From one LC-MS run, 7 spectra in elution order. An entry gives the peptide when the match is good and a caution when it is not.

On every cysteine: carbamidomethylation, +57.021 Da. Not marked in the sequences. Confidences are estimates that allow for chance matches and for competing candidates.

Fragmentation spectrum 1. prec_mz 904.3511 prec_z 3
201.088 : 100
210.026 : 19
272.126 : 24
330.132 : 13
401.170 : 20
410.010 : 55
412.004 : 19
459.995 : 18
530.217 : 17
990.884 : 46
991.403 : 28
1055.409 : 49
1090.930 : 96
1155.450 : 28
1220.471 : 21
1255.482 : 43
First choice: AEAEEAEDEEDEENEGDESKGQDR isolated at M+1 (confidence 0.90)
PTMs: none | Monoisotopic mass: 2709.0281 Da | Intensity explained: 73% | Observed mass: 2710.031 Da (M+1 peak) | Residues whose order the peaks leave open: A1-E2, D8-R24
Peak labels:
ion	m/z
b2	201.088
y19++	1090.930
y18++	1055.409
y17++	990.884
y22++	1255.482
y20++	1155.450
b3	272.126
b4	401.170
b5	530.217
internal-EAE	330.132

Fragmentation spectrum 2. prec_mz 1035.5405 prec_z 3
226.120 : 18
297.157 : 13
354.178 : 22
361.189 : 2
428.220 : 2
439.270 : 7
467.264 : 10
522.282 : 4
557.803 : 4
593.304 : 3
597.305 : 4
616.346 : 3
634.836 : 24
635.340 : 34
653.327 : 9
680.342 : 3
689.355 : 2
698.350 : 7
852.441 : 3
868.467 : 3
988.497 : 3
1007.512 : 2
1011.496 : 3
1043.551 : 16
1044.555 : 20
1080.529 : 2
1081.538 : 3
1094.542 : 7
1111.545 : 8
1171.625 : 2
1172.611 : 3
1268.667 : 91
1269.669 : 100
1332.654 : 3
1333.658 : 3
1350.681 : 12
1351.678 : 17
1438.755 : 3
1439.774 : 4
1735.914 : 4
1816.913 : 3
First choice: unassigned
Observed mass: 3103.600 Da

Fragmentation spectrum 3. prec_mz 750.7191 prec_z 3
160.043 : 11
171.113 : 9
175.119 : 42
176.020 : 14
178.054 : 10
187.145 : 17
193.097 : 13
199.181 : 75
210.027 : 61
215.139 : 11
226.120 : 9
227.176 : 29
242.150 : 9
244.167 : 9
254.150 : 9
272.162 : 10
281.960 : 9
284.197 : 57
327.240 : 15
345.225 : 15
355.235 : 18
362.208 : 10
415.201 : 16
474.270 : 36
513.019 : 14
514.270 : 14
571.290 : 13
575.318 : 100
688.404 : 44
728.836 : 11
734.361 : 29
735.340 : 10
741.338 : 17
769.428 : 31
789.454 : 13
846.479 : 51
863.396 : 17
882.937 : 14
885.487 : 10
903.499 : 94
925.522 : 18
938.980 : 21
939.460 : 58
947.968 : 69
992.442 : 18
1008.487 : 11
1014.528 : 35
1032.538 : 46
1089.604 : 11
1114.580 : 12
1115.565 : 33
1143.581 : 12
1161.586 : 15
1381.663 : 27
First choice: LIGAPPGYVGYEEGGTLTEAVR isolated at M+1 (confidence 0.99)
PTMs: none | Monoisotopic mass: 2248.1376 Da | Intensity explained: 76% | Observed mass: 2249.135 Da (M+1 peak) | Residues whose order the peaks leave open: P5-Y8, A20-V21
Peak labels:
ion	m/z
y5	575.318
y9	903.499
a2	199.181
y18++	947.968
y18-NH3++	939.460
b3	284.197
y8	846.479
y10	1032.538
y6	688.404
y1	175.119
y4	474.270
y10-H2O	1014.528
b8	769.428
b2	227.176
y13	1381.663
y18-H2O++	938.980
b10	925.522
b4	355.235
internal-TL-CO	187.145
internal-PPGY	415.201
y11	1161.586
a4	327.240
y3	345.225
internal-PPGYV	514.270
internal-PPGYVG	571.290
y7	789.454
y11-H2O	1143.581
internal-TL	215.139
y9-H2O	885.487
internal-GTL	272.162
internal-GTL-H2O	254.150
internal-IGA	242.150
internal-GAP	226.120
internal-IG	171.113

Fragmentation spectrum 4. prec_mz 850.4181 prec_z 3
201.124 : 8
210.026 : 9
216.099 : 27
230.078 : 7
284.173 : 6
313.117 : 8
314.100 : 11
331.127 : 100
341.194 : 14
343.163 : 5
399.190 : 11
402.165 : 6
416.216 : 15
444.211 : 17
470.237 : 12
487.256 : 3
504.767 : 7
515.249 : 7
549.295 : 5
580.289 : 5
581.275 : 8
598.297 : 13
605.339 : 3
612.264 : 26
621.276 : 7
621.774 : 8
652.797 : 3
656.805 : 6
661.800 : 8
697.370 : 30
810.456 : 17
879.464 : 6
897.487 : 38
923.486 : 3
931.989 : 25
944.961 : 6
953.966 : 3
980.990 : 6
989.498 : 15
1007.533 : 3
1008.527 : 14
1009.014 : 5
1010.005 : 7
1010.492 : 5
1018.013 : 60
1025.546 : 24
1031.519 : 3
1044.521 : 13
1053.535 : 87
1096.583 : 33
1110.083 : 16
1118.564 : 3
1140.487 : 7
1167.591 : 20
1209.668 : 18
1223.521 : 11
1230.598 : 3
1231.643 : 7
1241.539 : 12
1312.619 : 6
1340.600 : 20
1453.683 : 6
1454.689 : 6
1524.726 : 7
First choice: TNDIAGDGTTTATVLAQSIVQEGHK plus a sodium ion in place of a proton (+21.982 Da), site not determined (confidence 0.90)
Observed mass: 2548.232 Da
Peak labels:
ion	m/z
b3	331.127
y21++	1053.535
y20++	1018.013
y8	897.487
y10	1096.583
y6	697.370
b2	216.099
y9	1025.546
b14	1340.600
y23++	1167.591
y11	1209.668
y7	810.456
b4	444.211
y22++	1110.083
y19++	989.498
a4	416.216
y3	341.194
y9-NH3	1008.527
y5	598.297
y21-H2O++	1044.521
b13	1241.539
y4	470.237
b3-NH3	314.100
b13-H2O	1223.521
internal-TV	201.124
b3-H2O	313.117
y5-NH3	581.275
b12	1140.487
b16	1524.726
b5	515.249
internal-ND	230.078
y9-NH3++	504.767
b15 M+1	1454.689
b15	1453.683
y2	284.173
y8-H2O	879.464
y19-NH3++	980.990
y20-H2O++	1009.014
internal-NDI	343.163
y5-H2O	580.289
y11++	605.339
a5	487.256
y9-H2O	1007.533

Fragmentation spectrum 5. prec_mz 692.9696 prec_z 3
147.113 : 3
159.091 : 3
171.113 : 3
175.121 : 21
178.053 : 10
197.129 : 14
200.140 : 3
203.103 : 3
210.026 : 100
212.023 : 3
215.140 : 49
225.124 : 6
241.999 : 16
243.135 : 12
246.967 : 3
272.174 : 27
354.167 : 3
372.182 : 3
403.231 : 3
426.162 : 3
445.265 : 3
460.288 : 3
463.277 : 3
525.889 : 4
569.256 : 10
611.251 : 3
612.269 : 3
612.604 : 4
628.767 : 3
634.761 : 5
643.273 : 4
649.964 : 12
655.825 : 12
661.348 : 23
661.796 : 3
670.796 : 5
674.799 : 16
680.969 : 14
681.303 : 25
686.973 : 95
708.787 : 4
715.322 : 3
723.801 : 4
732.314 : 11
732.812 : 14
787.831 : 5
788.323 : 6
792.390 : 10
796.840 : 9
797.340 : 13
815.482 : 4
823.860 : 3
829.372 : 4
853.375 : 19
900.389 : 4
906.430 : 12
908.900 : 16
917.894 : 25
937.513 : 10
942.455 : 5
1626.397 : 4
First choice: EIELEDKFENMGAQMVR, carrying a calcium ion in place of two protons (+37.947 Da) at an undetermined site (confidence 0.90)
Observed mass: 2075.887 Da
Peak labels:
ion	m/z
precursor-H2O+++	686.973
a2	215.140
y15++	917.894
y6	661.348
y1	175.121
y14++	853.375
y15-H2O++	908.900
y11++	674.799
y12++ M+1	732.812
y13++ M+1	797.340
y8	906.430
b2	243.135
y16+++	649.964
y12++	732.314
y7	792.390
y14+++	569.256
y13++	796.840
y13-NH3++	788.323
b2-H2O	225.124
y13-H2O++	787.831
b10-NH3++	634.761
y15+++ M+1	612.604
b10++	643.273
y12-NH3++	723.801
b11++	708.787
y15+++	612.269
b3	372.182
b3-H2O	354.167

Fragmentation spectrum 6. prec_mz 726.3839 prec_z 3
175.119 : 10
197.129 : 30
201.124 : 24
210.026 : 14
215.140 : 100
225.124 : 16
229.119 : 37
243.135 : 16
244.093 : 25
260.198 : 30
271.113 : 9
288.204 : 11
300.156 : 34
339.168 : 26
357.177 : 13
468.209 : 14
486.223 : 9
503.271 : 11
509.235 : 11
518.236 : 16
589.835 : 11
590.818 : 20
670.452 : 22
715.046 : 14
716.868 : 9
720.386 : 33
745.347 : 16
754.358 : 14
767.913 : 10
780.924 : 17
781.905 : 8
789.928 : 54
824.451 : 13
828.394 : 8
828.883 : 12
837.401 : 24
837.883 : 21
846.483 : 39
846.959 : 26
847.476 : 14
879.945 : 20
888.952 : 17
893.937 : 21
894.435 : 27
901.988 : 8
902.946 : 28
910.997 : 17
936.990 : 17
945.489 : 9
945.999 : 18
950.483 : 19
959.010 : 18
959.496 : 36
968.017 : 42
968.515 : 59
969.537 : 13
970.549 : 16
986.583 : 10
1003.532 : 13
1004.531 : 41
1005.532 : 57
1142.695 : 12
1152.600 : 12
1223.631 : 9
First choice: ELNELGLLDGVTTNPSLILK plus a calcium ion in place of two protons (+37.947 Da), site not determined (confidence 0.40)
Observed mass: 2176.130 Da
Peak labels:
ion	m/z
a2	215.140
y18++ M+1	968.515
y15++	789.928
y18++	968.017
y16++	846.483
y18-NH3++	959.496
internal-ELG	300.156
precursor-H2O+++	720.386
y2	260.198
b3-H2O	339.168
y6	670.452
y18-H2O++	959.010
y17++	910.997
y15-H2O++	780.924
b2	243.135
b2-H2O	225.124
b4-H2O	468.209
b3	357.177
y11	1142.695
y9	986.583
b4	486.223
y17-H2O++	901.988

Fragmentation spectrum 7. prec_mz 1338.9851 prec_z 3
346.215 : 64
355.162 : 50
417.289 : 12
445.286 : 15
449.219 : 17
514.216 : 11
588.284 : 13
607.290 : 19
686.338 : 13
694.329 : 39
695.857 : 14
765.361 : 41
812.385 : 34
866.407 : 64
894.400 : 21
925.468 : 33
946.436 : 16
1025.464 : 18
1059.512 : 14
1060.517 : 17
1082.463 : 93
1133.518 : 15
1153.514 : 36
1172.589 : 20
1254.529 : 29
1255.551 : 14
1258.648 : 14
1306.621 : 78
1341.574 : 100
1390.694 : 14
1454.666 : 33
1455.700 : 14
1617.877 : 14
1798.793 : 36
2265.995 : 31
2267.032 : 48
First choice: VVFVPNYNVSAAEILMPAADLSEQISTAGMEASGTGNMK isolated at M+2 (confidence 0.90)
PTMs: none | Monoisotopic mass: 4011.9268 Da | Intensity explained: 63% | Observed mass: 4013.933 Da (M+2 peak) | Residues whose order the peaks leave open: V1-F3, P5-E13, I14-M16, P17-L21, S22-Q24, G29-M30, G34-T35, G36-K39
Peak labels:
ion	m/z
y14	1341.574
y11	1082.463
b3	346.215
internal-PAAD	355.162
y8	765.361
y7	694.329
y12	1153.514
y18	1798.793
y15	1454.666
y23	2265.995
y13	1254.529
y9	894.400
b11-H2O	1172.589
y6	607.290
y4	449.219
y23++	1133.518
b4	445.286
b13	1390.694
internal-PNYNV	588.284
a4	417.289

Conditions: Protease: trypsin. The mass spectrometer used for acquisition was Q Exactive.